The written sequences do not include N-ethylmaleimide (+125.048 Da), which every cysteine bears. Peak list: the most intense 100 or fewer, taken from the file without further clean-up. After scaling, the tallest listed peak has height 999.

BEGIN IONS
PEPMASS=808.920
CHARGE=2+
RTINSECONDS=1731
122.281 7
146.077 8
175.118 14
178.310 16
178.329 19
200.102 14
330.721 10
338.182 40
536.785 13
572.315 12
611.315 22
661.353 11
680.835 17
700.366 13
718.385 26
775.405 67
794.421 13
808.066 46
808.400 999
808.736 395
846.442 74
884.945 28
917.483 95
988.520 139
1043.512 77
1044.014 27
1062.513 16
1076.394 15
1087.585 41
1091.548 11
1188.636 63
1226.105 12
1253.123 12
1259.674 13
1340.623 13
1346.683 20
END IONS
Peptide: AAQSATVAAAGGSAVQTR
Posterior probability: 0.99
Share of listed intensity explained: 27%
Cleavages seen: 10 of 17
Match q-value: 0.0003
Peak annotations:
- 988.520: y(11)
- 917.483: y(10)
- 1043.512: b(13)
- 846.442: y(9)
- 775.405: y(8)
- 1188.636: y(13)
- 1087.585: y(12)
- 718.385: y(7)
- 611.315: b(7)-H2O
- 200.102: internal AQ
- 175.118: y(1)
- 700.366: b(8)
- 1259.674: y(14)

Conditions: Organisms in this study: Yarrowia lipolytica and Rhodotorula toruloides. Conditions of this sample: strain: IFO0880; material: cells; method: label-free data-dependent acquisition, Orbitrap Fusion Lumos. Proteolysis: trypsin. The experiment used HCD for fragmentation.